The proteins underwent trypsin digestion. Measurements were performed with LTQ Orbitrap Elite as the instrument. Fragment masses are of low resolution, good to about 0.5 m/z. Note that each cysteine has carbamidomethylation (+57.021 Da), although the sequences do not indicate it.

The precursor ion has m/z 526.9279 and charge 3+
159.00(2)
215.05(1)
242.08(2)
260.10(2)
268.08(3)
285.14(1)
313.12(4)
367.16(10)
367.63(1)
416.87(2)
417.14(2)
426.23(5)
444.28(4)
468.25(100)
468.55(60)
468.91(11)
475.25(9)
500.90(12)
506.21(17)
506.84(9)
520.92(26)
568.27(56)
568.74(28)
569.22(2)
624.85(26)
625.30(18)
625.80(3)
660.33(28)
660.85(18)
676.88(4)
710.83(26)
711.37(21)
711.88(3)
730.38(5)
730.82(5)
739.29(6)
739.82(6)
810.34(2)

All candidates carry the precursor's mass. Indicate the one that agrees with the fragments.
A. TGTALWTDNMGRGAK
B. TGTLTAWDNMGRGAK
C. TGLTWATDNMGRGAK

Candidate A, TGTALWTDNMGRGAK. Matched fragment ions of the b and y series: 10 for A, 6 for B and 5 for C.

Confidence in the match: confident
Peaks accounted for: 260.10 -> b3; 313.12 -> b4-H2O; 367.16 -> y7^2; 426.23 -> b5-H2O; 444.28 -> b5; 475.25 -> y9^2; 520.92 -> prec-H2O^3; 568.27 -> y10^2; 624.85 -> y11^2; 660.33 -> y12^2; 710.83 -> y13^2; 730.38 -> y14-H2O^2; 739.29 -> y14^2